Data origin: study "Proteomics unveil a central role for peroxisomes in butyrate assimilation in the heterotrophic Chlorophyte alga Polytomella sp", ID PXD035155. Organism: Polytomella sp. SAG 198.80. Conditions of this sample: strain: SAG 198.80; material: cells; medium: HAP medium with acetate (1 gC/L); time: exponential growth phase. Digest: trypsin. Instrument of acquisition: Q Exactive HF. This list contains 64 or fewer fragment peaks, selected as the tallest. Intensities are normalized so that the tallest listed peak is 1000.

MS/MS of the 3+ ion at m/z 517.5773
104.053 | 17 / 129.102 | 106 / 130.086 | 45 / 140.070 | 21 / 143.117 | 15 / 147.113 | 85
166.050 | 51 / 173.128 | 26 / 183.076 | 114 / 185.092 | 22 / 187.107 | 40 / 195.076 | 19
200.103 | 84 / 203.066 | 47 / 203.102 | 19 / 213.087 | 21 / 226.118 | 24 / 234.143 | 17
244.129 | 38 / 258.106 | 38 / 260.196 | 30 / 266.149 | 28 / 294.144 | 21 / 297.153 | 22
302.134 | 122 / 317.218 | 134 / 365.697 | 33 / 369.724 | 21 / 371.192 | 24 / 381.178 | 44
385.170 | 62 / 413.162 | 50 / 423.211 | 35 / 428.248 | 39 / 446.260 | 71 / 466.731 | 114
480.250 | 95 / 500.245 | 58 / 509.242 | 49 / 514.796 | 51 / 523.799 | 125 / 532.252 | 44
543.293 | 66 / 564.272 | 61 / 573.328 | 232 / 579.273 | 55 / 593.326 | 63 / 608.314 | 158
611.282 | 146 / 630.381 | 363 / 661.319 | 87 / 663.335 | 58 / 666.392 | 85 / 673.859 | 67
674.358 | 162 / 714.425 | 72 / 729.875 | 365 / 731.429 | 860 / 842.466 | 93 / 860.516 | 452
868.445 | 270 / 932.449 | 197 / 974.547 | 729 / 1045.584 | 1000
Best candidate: ETVSAMSDHIVM(+15.99)SK
Conf.: high, 90%
Other possibilities: none
Chemical formula: C63H107N17O24S2 | Monoisotopic mass: 1549.7116 Da | Share of listed intensity explained: 19% | Bond coverage: 10 of 13 | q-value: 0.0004 | Protein: Elongation factor Tu, chloroplastic (PPAR00522_LOCUS3207, A0A6U0UDS7) | Protein positions: 568-581 | Precursor neutral mass: 1549.710 Da | Order not shown by the fragments: E1-V3, S4-A5
Fragment ions:
imm M	104.053
y1-18	129.102
y1-17	130.086
y1	147.113
a2	203.102
b2-18	213.087
y2	234.143
y6^2+	365.697
y3	381.178
y7^2+	423.211
y8^2+	466.731
y4	480.250
y9-64^2+	500.245
y9^2+	532.252
y5	593.326
y11^2+	611.282
y6-64	666.392
y8-64	868.445
y8	932.449